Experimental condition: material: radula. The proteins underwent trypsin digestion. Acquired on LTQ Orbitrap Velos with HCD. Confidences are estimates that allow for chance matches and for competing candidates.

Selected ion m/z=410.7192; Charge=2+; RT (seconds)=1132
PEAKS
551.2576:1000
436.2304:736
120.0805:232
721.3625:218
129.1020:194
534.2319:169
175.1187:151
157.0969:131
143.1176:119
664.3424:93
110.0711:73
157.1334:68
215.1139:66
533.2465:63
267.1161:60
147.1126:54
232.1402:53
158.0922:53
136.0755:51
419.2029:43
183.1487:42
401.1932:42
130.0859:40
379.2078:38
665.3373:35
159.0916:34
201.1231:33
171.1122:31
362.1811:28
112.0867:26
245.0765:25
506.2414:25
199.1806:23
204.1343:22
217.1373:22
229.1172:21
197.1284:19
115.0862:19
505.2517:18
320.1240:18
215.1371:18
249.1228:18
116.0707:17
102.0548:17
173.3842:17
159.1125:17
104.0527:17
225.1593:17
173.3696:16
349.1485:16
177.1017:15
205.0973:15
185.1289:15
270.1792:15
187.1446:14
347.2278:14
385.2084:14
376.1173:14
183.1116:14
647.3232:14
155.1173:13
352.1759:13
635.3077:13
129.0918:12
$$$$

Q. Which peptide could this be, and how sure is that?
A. {"VGLDNFR": "near certain, 99%"}

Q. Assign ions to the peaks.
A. 175.1187 is y1 | 436.2304 is y3 | 551.2576 is y4 | 664.3424 is y5 | 721.3625 is y6 | 157.0969 is b2 | 270.1792 is b3 | 385.2084 is b4 | 158.0922 is y1-17 | 419.2029 is y3-17 | 533.2465 is y4-18 | 534.2319 is y4-17 | 352.1759 is y6-18^2 | 129.1020 is a2 | 143.1176 is internal GL-28 | 171.1122 is internal GL | 201.1231 is internal LD-28 | 229.1172 is internal LD | 112.0867 is immonium R-17 | 120.0805 is immonium F